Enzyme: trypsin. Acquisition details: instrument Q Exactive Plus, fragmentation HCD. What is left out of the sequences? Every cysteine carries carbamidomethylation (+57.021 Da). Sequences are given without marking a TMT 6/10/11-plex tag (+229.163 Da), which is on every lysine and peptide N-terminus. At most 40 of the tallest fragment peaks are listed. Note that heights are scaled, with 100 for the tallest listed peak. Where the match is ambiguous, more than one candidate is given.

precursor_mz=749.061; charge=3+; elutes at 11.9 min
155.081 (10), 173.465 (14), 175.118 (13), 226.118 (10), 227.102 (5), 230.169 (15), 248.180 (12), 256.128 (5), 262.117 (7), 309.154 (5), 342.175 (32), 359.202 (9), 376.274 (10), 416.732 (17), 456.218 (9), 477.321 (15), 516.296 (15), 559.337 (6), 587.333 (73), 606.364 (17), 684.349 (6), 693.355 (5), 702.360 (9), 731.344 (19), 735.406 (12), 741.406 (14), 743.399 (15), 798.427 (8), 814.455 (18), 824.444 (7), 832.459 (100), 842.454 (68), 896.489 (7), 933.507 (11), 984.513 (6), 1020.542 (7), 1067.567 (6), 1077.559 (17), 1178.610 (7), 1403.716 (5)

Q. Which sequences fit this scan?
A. AGSAAPGTPGATGSTPEETK, 99%

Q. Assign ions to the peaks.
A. [(832.459, "y5"), (587.333, "b5"), (842.454, "b8"), (814.455, "y5-H2O"), (1077.559, "y8"), (606.364, "y3"), (416.732, "y5^2"), (477.321, "y2"), (516.296, "b4"), (230.169, "intact tag"), (741.406, "b7"), (735.406, "y4"), (933.507, "y6"), (376.274, "y1"), (226.118, "internal APG"), (155.081, "internal PG"), (359.202, "y4-H2O^2"), (702.360, "y12^2"), (1020.542, "y7"), (1178.610, "y9"), (824.444, "b8-H2O"), (1067.567, "b11"), (559.337, "a5"), (693.355, "y12-H2O^2"), (1403.716, "y12"), (256.128, "internal PGT"), (227.102, "internal PE")]

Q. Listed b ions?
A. b4, b5, b7, b8 and b11.